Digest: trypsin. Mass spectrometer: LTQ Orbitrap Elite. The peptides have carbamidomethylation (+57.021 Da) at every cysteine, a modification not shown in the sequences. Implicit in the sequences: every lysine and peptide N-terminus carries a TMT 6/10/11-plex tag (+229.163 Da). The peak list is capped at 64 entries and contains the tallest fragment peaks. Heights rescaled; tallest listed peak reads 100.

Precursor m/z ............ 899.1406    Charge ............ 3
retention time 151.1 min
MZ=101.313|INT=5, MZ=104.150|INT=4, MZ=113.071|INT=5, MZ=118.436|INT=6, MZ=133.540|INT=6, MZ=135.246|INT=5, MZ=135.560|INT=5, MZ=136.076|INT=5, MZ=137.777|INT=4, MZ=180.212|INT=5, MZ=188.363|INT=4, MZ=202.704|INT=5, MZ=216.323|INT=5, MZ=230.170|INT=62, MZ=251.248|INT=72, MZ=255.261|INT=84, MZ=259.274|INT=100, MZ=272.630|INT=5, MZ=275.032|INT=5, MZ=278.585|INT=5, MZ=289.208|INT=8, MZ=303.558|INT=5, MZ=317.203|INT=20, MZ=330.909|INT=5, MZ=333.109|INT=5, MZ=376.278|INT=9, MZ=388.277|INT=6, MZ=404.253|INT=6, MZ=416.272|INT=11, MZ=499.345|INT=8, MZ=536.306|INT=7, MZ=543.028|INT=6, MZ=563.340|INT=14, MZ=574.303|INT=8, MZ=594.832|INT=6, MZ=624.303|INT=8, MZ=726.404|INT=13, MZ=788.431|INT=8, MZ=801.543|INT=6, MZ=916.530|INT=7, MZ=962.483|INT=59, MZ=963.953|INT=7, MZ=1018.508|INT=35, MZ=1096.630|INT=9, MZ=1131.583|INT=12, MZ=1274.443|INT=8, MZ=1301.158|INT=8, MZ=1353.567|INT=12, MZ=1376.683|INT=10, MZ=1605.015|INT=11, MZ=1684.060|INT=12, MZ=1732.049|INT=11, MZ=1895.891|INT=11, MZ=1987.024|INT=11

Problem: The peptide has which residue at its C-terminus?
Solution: Residue: lysine (K).

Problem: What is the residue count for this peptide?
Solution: Residues: 16.

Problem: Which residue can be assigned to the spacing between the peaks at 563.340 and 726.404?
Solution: Observed 163.064, residue mass 163.063, matched to tyrosine (Y).

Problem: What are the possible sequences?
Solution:
1. SVFYYEIMNKPEEACK, 99%

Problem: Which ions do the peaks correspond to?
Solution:
136.076  Y immonium
230.170  cleaved tag
289.208  a1
317.203  b1
376.278  y1
388.277  a2
416.272  b2
536.306  y2
563.340  b3
726.404  b4
962.483  y6
1018.508  b6
1131.583  b7
1376.683  b9